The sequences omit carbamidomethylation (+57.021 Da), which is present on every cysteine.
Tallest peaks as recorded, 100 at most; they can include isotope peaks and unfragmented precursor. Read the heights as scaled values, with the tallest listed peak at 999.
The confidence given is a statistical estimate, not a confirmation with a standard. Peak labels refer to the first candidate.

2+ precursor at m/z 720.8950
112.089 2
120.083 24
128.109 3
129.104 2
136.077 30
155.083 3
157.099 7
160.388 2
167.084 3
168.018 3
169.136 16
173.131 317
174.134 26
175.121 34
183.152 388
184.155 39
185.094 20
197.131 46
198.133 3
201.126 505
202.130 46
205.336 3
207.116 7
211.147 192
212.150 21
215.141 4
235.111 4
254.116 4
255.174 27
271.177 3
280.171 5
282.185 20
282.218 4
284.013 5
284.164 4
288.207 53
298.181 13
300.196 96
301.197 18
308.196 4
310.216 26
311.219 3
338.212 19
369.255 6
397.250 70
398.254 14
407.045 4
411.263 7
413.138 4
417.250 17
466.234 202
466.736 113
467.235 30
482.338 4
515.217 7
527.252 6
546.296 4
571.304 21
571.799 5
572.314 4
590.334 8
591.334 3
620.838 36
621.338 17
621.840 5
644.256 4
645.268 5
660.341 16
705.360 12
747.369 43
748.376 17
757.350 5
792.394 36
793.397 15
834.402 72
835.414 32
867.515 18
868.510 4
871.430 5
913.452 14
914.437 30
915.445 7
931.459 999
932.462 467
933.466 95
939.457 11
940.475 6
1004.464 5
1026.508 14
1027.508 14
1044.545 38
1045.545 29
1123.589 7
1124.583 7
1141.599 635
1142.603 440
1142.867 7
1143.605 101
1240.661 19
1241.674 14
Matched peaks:
175.121  y1
288.207  y2
417.250  y3
546.296  y4
660.341  y5
747.369  y6
834.402  y7
931.459  y8
466.234  y8^2+
1044.545  y9
1141.599  y10
571.304  y10^2+
1240.661  y11
620.838  y11^2+
201.126  b2
300.196  b3
397.250  b4
271.177  y2-NH3
913.452  y8-H2O
914.437  y8-NH3
1123.589  y10-H2O
282.185  b3-H2O
173.131  a2
369.255  a4
157.099  int PS-CO
167.084  int PS-H2O
169.136  int VP-CO
183.152  int PI-CO
185.094  int PS
197.131  int VP
211.147  int PI
280.171  int IPS-H2O
298.181  int IPS
310.216  int IVP
515.217  int PSSNE
644.256  int PSSNEE
112.089  Imm-R-NH3
174.134  a2 isotope
184.155  int PI-CO isotope
198.133  int VP isotope
202.130  b2 isotope
212.150  int PI isotope
301.197  b3 isotope
311.219  int IVP isotope
398.254  b4 isotope
466.736  y8^2+ isotope
467.235  y8^2+ 2nd isotope
621.338  y11^2+ isotope
621.840  y11^2+ 2nd isotope
748.376  y6 isotope
915.445  y8-NH3 isotope
932.462  y8 isotope
933.466  y8 2nd isotope
1045.545  y9 isotope
1124.583  y10-H2O isotope
1142.603  y10 isotope
1143.605  y10 2nd isotope
1241.674  y11 isotope
Plausible peptides:
1. SIVPIPSSNEEIR | confident, 99%
PTMs: none
Theoretical neutral mass: 1439.7620 Da
Intensity explained: 93%
Backbone bonds with an ion: 11 of 12
Protein match: Integrator complex subunit 4 (INTS4, Q96HW7)
Species: Homo sapiens
Order not fixed by the main ion series: S1-I2

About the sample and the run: Sample species: Homo sapiens. Note that fragmentation was by HCD.